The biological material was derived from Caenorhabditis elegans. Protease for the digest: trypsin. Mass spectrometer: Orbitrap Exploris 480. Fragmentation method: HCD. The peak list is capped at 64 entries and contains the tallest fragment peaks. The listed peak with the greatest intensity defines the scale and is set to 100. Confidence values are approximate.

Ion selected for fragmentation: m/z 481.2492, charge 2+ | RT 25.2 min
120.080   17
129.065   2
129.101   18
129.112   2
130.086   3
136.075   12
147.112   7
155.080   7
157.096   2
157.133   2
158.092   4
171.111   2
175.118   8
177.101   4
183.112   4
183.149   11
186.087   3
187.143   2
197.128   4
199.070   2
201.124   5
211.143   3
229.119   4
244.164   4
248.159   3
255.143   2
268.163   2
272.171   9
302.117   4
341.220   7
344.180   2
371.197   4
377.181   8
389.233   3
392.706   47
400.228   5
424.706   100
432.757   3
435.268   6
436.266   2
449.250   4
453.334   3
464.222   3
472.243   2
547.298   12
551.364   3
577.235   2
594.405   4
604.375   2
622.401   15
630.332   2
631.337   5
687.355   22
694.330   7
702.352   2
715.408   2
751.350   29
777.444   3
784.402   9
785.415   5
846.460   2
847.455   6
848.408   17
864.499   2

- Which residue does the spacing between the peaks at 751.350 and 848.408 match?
  Here the gap is 97.058, a match for proline (P) with its residue mass of 97.053.

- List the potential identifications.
  LPGM(ox)FQPR (very high, 99%)

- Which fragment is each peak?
  175.118 -> y1, 272.171 -> y2, 400.228 -> y3, 547.298 -> y4, 694.330 -> y5, 751.350 -> y6, 848.408 -> y7, 424.706 -> y7^2, 211.143 -> b2, 268.163 -> b3, 158.092 -> y1-17, 255.143 -> y2-17, 630.332 -> y5-64, 687.355 -> y6-64, 784.402 -> y7-64, 392.706 -> y7-64^2, 183.149 -> a2, 449.250 -> precursor-64^2, 472.243 -> precursor-18^2, 155.080 -> int(PG), 302.117 -> int(PGM(ox)), 120.080 -> immonium F, 129.112 -> immonium R

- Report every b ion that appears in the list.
  b2 and b3.

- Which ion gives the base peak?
  m/z 424.706 corresponds to y7^2, i.e. the last 7 residues (PGMFQPR), charge 2+.